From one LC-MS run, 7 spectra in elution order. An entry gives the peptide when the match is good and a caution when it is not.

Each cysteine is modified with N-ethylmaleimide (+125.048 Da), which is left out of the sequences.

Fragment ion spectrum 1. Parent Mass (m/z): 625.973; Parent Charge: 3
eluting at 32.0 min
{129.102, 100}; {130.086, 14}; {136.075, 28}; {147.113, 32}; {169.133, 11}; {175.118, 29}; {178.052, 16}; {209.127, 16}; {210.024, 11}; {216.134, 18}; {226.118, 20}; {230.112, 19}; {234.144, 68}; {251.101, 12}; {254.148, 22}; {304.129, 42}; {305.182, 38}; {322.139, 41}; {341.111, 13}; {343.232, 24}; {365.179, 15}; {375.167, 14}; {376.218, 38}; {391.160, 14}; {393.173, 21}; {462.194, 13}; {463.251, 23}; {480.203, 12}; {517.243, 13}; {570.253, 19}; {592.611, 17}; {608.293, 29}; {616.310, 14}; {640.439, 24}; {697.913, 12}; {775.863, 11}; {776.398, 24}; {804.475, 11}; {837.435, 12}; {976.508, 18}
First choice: VPQSTKAEM[+15.9949]EAAVAACK at M+1
How sure: good
Mods: oxidation on M9 | Elemental formula: C78H131N21O28S2 | Calculated mass: 1873.8914 Da | Cleavages seen: 6 of 16 | Measured neutral mass: 1874.897 Da (M+1 peak) | Order not shown by the fragments: P2-Q3, S4-A12
Matched peaks: y(1)-H2O+ (129.102) | y(1)+ (147.113) | y(16)+++ (592.611) | y(1)-NH3+ (130.086) | y(5)+ (616.310) | y(2)+ (375.167) | y(4)+ (517.243) | a(2)+ (169.133) | y(14)++ (775.863)

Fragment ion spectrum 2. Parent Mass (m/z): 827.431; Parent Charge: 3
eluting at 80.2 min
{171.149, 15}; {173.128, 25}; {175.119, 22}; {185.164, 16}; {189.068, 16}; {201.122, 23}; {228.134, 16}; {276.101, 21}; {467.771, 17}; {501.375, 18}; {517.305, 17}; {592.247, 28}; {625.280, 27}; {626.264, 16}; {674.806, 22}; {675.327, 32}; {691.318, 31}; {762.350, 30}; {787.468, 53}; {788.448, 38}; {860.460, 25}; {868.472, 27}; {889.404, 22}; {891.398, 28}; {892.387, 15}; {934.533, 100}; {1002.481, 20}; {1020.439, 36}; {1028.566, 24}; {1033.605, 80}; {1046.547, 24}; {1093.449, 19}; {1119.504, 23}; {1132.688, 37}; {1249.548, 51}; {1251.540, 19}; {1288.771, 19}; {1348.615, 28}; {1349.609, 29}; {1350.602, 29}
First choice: GMSLNLEPDNVGVVVFGNDKLIK, carrying a sodium ion in place of a proton (+21.982 Da) at an undetermined site
How sure: good
Measured neutral mass: 2479.271 Da
Matched peaks: y(8)+ (934.533) | y(9)+ (1033.605) | y(7)+ (787.468) | b(12)+ (1249.548) | b(13)+ M+1 (1349.609) | b(13)+ M+2 (1350.602) | b(13)+ (1348.615) | internal SL-CO (173.128) | y(19)++ (1046.547) | internal SL (201.122) | b(3)+ (276.101) | y(12)+ (1288.771) | b(10)+ (1093.449) | y(4)+ (501.375) | y(9)++ (517.305) | y(8)++ (467.771) | b(2)+ (189.068) | internal LN (228.134)

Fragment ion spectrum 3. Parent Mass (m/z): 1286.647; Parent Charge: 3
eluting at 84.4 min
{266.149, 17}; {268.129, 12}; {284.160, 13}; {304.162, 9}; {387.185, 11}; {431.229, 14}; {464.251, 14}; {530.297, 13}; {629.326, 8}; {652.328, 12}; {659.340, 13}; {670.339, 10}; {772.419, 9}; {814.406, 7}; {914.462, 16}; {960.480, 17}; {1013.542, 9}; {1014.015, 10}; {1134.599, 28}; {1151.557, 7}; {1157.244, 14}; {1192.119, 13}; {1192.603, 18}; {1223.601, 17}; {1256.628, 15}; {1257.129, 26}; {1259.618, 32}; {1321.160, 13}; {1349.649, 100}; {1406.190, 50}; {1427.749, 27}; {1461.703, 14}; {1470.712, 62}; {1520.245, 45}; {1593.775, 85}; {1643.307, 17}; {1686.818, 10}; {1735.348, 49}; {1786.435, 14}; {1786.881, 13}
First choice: TSPTPSVFVELGEEDLEVVTVRPDAVEGAAQLSEER at M+2
How sure: firm
Mods: none | Elemental formula: C166H267N43O62 | Calculated mass: 3854.9062 Da | Cleavages seen: 18 of 35 | Measured neutral mass: 3856.919 Da (M+2 peak) | Order not shown by the fragments: T1-T4, L16-E17, T20-V21, R22-D24, A25-E27, G28-E34, E35-R36
Matched peaks: y(25)++ (1349.649) | y(29)++ (1593.775) | y(27)++ (1470.712) | y(26)++ (1406.190) | y(32)++ (1735.348) | y(28)++ (1520.245) | y(12)+ (1259.618) | y(21)++ (1134.599) | y(23)++ M+1 (1257.129) | y(9)+ (960.480) | internal PSV-H2O (266.149) | y(30)++ (1643.307) | y(17)++ (914.462) | y(23)++ (1256.628) | internal PSVF (431.229) | y(27)-H2O++ (1461.703) | y(24)++ (1321.160) | internal PSVFVE (659.340) | internal PSV (284.160) | y(22)++ (1192.119) | internal PSVFV (530.297) | b(7)-H2O+ (652.328) | b(3)-H2O+ (268.129) | b(4)+ (387.185) | y(31)++ (1686.818) | b(7)+ (670.339) | y(2)+ (304.162) | y(19)++ (1013.542) | internal PTPSVF (629.326) | y(15)++ (814.406)

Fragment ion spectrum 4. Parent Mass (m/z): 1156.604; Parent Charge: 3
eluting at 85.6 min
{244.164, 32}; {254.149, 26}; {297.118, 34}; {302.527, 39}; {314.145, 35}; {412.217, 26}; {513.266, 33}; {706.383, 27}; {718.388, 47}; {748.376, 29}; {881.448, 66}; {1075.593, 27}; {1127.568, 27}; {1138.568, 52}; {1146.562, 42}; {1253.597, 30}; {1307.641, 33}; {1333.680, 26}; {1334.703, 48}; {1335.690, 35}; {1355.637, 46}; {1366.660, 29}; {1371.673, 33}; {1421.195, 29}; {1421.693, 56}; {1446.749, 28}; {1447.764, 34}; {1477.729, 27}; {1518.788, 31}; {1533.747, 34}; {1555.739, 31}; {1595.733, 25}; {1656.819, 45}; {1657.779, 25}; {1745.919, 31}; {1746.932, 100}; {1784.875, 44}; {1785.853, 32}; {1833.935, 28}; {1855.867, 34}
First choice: TPSVQLVQSWYIQSLQELLDFKDKSAEDAK at M+1
How sure: good
Mods: none | Elemental formula: C156H244N38O51 | Calculated mass: 3465.7668 Da | Cleavages seen: 8 of 29 | Measured neutral mass: 3466.790 Da (M+1 peak) | Order not shown by the fragments: T1-Q5, S9-L18, F21-D23, K24-K30
Matched peaks: y(24)++ M+1 (1421.693) | y(10)+ (1138.568) | b(5)+ (513.266) | y(22)++ (1307.641) | y(23)++ (1371.673) | y(11)+ (1253.597) | y(12)+ (1366.660) | y(7)+ (748.376) | y(24)++ (1421.195) | y(25)++ (1477.729)

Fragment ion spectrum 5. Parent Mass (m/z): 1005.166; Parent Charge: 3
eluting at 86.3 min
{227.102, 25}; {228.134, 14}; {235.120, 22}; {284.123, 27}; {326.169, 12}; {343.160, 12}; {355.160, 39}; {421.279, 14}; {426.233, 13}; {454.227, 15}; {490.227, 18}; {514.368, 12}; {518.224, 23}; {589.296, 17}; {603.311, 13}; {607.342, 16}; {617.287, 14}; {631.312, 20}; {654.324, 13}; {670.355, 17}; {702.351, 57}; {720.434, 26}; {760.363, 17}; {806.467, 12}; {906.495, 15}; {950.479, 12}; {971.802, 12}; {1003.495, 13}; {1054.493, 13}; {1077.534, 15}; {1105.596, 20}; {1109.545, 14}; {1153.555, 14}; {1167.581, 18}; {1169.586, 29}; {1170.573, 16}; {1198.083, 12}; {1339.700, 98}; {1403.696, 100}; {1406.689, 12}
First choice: VPEGAYLEFFIDNIPHSM[+15.9949]EYEILIR at M+2
How sure: fair
Close rivals: VPEGAYLEFFIDN[+0.9840]IPHSM[+15.9949]EYEILIR at M+1 (speculative)
A deamidated peptide is hard to tell from a heavier isotope of the unmodified one.
Measured neutral mass: 3012.476 Da (M+2 peak)
Matched peaks, taking the likeliest candidate: y(11)+ (1403.696) | y(11)-CH4SO+ (1339.700) | y(11)++ (702.351) | internal PEGA (355.160) | y(9)+ (1169.586) | internal PEG (284.123) | internal PEGAY (518.224) | internal FIDN (490.227) | a(6)+ (589.296) | b(5)+ (454.227) | b(10)+ (1153.555) | b(6)+ (617.287) | a(5)+ (426.233) | y(16)++ (1003.495) | b(3)+ (326.169) | y(19)++ (1198.083) | internal IDN (343.160) | y(6)+ (806.467) | y(4)+ (514.368)

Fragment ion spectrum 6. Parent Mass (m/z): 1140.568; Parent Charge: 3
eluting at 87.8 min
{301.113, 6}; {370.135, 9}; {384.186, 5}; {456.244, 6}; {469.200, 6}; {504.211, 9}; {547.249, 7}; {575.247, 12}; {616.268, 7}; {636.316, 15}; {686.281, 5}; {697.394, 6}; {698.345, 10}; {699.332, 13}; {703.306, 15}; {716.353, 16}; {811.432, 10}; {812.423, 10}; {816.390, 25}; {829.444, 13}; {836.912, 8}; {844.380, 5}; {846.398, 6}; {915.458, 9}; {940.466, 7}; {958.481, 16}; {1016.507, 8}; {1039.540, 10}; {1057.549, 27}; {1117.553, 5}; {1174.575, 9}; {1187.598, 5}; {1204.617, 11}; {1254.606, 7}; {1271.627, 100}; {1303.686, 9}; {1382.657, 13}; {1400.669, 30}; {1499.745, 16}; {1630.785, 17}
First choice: TGTAASNLIEVFVDGQSVMVEPGTTVLQACEK
How sure: firm
Mods: only the fixed ones | Elemental formula: C147H239N37O52S2 | Calculated mass: 3418.6636 Da | Cleavages seen: 18 of 31 | Measured neutral mass: 3418.682 Da | Order not shown by the fragments: T1-L8, D14-V18, C30-K32
Matched peaks: y(11)+ (1271.627) | y(12)+ (1400.669) | b(11)+ (1057.549) | y(6)+ (816.390) | y(14)+ (1630.785) | b(8)+ (716.353) | y(13)+ (1499.745) | b(10)+ (958.481) | y(11)++ (636.316) | y(5)+ (703.306) | b(8)-NH3+ (699.332) | b(9)+ (829.444) | y(12)-H2O+ (1382.657) | y(4)+ (575.247) | b(12)+ (1204.617) | b(8)-H2O+ (698.345) | b(11)-H2O+ (1039.540) | b(9)-H2O+ (811.432) | y(3)+ (504.211) | y(10)+ (1174.575) | b(13)+ (1303.686) | y(7)+ (915.458) | y(8)+ (1016.507) | b(10)-H2O+ (940.466) | y(11)-NH3+ (1254.606) | internal DGQ (301.113) | internal PGTTV (456.244) | y(5)-NH3+ (686.281) | b(5)-H2O+ (384.186) | b(12)-NH3+ (1187.598) | y(9)+ (1117.553)

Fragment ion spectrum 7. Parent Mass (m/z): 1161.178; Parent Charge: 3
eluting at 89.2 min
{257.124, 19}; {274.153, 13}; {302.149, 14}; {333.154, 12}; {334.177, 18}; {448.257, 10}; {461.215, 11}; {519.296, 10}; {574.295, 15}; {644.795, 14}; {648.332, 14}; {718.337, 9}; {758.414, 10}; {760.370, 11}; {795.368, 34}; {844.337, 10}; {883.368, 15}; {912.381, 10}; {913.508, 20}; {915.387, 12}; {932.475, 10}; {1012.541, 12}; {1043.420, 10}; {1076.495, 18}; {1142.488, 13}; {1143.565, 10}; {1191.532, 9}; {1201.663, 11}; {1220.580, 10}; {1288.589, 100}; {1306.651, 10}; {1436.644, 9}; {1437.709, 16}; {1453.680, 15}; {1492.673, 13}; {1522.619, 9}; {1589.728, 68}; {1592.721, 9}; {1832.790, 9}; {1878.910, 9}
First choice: AYVMESMAYLTSGMLDQPGFPDCSIEAAMVK at M+1
How sure: fair
Close rivals: AYVMESMAYLTSGMLDQ[+0.9840]PGFPDCSIEAAMVK (speculative)
A deamidated peptide is hard to tell from a heavier isotope of the unmodified one.
Measured neutral mass: 3480.512 Da (M+1 peak)
Matched peaks, taking the likeliest candidate: y(11)+ (1288.589) | y(14)+ (1589.728) | y(14)++ (795.368) | b(3)+ (334.177) | y(9)+ (1076.495) | b(8)+ (883.368) | internal PGF (302.149) | y(11)++ (644.795) | y(6)+ (648.332) | y(13)+ (1492.673) | y(5)+ (519.296) | y(4)+ (448.257) | y(16)+ (1832.790) | y(12)++ (718.337) | y(10)+ (1191.532)

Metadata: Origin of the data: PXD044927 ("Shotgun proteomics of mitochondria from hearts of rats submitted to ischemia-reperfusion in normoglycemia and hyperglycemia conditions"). The sample is from Rattus norvegicus. Study of how hyperglycemia affects heart sensitivity to ischemia-reperfusion. Isolated rat hearts were perfused ex vivo with normoglycemic or hyperglycemic Krebs-Henseleit buffer and submitted to ischemia-reperfusion, and cardiac mitochondria were analysed by label-free shotgun proteomics. Sample details: material: cardiac mitochondria; treatment: ex vivo ischemia-reperfusion; medium: hyperglycemic Krebs-Henseleit buffer. Protease used: trypsin. Spectra from Q Exactive HF.